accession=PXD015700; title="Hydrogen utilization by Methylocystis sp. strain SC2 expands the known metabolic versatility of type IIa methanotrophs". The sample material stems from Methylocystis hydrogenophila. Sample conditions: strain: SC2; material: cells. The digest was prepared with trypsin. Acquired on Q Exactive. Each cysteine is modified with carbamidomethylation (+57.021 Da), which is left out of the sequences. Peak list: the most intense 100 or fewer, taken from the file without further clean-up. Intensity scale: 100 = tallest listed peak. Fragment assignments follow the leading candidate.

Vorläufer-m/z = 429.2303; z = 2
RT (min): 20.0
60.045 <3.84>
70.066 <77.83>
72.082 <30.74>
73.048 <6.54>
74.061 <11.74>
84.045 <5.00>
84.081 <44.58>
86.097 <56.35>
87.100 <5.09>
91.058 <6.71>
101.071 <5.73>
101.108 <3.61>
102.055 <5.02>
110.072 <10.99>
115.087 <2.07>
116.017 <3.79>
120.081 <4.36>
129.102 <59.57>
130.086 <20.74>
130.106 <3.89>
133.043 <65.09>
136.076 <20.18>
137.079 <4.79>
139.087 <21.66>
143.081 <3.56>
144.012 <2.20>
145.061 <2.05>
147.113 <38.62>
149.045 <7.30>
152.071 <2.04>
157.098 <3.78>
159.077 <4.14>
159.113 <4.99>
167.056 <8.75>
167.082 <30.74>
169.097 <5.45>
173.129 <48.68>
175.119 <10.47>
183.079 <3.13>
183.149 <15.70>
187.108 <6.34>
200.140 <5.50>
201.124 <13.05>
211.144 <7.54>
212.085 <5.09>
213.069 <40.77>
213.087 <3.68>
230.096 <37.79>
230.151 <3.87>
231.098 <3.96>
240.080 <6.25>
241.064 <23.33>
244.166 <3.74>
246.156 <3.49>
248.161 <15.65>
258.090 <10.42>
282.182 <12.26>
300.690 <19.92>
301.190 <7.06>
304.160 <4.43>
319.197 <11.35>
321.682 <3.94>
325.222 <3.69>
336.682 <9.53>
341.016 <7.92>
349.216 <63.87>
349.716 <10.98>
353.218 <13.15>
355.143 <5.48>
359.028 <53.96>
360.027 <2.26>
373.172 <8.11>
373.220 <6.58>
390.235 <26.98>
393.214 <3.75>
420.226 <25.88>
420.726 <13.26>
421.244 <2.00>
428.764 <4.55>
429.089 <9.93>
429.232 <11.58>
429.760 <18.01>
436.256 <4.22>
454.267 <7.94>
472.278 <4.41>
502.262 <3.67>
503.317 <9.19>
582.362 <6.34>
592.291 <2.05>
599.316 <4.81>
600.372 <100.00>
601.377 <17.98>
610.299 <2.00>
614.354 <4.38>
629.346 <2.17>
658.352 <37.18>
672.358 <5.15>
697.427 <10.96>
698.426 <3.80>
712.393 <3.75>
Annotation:
147.113 y1+ +K
248.161 y2+ +T
319.197 y3+ +A
390.235 y4+ +A
503.317 y5+ +I
600.372 y6+ +P
300.690 y6++
697.427 y7+ +P
349.216 y7++
258.090 b2+ +CP
355.143 b3+ +P
610.299 b6+ +IAA
129.102 y1-H2O+
130.086 y1-NH3+
230.151 y2-H2O+
187.108 y4-NH3++
582.362 y6-H2O+
240.080 b2-H2O+
592.291 b6-H2O+
133.043 a1+
230.096 a2+
420.226 prec-H2O++
429.232 prec++
115.087 internal-AA-CO
143.081 internal-AA
183.149 internal-PI-CO
211.144 internal-PI
282.182 internal-PIA
353.218 internal-PIAA
454.267 internal-PIAAT
70.066 imm P
74.061 imm T
84.081 imm K-NH3
86.097 imm L/I
101.108 imm K
87.100 imm L/I isotope
130.106 y1-H2O+ isotope
231.098 a2+ isotope
301.190 y6++ isotope
349.716 y7++ isotope
420.726 prec-H2O++ isotope
601.377 y6+ isotope
698.426 y7+ isotope
Best hit: CPPIAATK [near certain, 99%]
Molecular formula: C37H64N10O11S
Bonds covered: 7 of 7
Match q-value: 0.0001